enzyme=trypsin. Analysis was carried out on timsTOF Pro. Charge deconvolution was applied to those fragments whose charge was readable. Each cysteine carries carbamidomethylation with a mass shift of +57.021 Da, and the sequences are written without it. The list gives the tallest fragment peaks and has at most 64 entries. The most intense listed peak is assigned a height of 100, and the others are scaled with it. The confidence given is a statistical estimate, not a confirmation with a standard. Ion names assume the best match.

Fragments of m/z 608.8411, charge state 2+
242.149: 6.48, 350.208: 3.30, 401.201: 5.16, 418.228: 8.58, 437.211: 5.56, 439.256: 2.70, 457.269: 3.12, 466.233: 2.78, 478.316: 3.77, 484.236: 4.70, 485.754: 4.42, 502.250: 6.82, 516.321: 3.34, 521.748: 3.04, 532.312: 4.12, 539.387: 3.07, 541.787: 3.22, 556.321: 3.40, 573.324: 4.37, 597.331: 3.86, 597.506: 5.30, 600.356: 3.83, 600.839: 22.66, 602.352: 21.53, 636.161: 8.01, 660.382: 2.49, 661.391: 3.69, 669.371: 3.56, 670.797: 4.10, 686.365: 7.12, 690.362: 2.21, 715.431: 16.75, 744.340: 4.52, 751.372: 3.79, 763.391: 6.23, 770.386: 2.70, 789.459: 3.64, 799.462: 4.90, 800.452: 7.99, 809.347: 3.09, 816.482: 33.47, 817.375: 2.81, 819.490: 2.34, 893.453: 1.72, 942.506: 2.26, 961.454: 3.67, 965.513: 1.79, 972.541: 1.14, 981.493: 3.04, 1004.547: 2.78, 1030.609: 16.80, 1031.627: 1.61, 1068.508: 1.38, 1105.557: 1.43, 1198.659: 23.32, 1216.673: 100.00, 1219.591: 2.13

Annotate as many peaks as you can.
401.201: b3, 418.228: y4, 484.236: b4-H2O, 502.250: b4, 573.324: y10^2+, 597.331: b5-H2O, 602.352: y6, 686.365: b6, 715.431: y7, 799.462: b7, 816.482: y8, 965.513: b9-H2O, 1030.609: y9, 1216.673: precursor

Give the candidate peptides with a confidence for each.
ADK[+86.0368]TIALPSSK
Posterior probability: 90%

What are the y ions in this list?
y4, y6, y7, y8, y9 and y10.

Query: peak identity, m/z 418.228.
m/z 418.228 is due to y4, that is, the last 4 residues (PSSK), charge 1+.

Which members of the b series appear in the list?
b3, b4, b6 and b7.

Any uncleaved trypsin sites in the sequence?
No, none.